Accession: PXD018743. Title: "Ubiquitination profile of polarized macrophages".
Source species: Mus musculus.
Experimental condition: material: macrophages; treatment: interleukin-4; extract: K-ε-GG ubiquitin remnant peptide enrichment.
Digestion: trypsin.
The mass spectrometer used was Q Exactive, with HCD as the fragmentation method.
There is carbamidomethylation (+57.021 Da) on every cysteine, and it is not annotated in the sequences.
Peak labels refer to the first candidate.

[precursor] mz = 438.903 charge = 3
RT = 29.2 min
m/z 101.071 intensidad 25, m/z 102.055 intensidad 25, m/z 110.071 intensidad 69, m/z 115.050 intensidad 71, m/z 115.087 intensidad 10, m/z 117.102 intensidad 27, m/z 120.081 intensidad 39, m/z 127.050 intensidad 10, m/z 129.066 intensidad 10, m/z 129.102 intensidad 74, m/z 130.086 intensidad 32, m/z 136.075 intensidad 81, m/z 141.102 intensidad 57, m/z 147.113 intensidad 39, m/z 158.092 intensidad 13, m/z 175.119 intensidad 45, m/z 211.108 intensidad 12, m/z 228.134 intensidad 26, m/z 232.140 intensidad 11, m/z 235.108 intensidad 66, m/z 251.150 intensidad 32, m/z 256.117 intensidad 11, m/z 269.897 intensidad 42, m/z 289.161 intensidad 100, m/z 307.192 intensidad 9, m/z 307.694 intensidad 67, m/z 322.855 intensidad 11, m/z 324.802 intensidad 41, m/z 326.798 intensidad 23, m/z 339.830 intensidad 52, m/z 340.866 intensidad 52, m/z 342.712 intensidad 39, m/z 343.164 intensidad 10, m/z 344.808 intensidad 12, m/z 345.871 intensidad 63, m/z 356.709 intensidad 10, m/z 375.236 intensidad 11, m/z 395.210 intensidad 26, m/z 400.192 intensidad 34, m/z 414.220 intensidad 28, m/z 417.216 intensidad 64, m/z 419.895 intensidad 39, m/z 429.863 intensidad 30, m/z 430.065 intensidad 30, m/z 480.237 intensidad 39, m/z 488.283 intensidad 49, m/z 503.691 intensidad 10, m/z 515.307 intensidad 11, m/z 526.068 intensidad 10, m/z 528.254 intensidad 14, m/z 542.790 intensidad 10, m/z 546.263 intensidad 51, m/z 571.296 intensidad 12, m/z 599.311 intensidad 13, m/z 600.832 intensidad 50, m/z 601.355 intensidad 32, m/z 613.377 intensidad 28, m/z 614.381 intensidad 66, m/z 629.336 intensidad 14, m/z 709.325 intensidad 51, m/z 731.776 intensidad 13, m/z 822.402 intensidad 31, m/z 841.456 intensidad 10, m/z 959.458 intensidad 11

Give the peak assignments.
289.16 is y3+, 136.08 is Imm-Y, 110.07 is Imm-H, 417.22 is y4+, 546.26 is y5+, 709.33 is y6+, 175.12 is y1+, 480.24 is y8++, 400.19 is y4-NH3+, 822.40 is y7+, 101.07 is Imm-Q, 102.06 is Imm-E, 528.25 is y5-H2O+, 158.09 is y1-NH3+, 959.46 is y8+, 232.14 is y2+

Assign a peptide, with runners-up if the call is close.
K(+114.04)LHLYEQGGR (prob. 99%)